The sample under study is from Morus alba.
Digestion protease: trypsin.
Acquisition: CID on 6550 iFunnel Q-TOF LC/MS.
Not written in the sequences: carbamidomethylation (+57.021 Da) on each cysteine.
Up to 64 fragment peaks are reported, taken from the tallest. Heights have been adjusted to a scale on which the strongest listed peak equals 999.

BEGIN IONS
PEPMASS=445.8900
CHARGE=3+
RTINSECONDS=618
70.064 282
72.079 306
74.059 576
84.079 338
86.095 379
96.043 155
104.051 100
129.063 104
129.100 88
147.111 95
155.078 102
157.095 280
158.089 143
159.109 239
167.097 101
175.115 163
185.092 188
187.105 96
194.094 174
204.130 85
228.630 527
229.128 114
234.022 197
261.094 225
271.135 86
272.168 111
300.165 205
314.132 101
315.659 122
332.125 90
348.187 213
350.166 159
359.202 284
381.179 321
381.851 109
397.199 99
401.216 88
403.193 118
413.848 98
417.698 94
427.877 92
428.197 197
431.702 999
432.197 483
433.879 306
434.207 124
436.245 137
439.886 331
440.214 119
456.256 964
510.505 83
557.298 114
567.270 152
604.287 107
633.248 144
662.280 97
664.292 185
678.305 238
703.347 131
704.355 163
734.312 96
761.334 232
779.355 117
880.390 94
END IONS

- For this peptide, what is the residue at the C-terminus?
  Arginine, i.e. R.

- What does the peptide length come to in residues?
  It contains 11 residues.

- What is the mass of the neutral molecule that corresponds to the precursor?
  The m/z less the proton mass (1.00728), all multiplied by 3, is 1334.648 Da.

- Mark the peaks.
  175.12 is y1 | 359.20 is y3 | 456.26 is y4 | 228.63 is y4++ | 557.30 is y5 | 604.29 is y10++ | 678.31 is b5 | 779.36 is b6 | 880.39 is b7 | 158.09 is y1-NH3 | 403.19 is b3-H2O | 761.33 is b6-H2O | 381.18 is b6-H2O++ | 431.70 is b7-H2O++ | 432.20 is b7-NH3++ | 439.89 is p-H2O+++ | 440.21 is p-NH3+++ | 157.10 is int(PS-CO) | 185.09 is int(PS) | 70.06 is imm. P | 74.06 is imm. T

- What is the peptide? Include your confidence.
  - KYEEQTTPPSR | 99%

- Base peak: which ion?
  The ion b7-H2O++ gives the peak at m/z 431.702; it corresponds to the first 7 residues (KYEEQTT), charge 2+ after loss of water.

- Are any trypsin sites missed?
  The number of missed sites is 1: after K1.

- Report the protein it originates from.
  Far upstream element-binding protein 2 (L484_019523, W9R3G4, Morus notabilis), residues 19 to 29.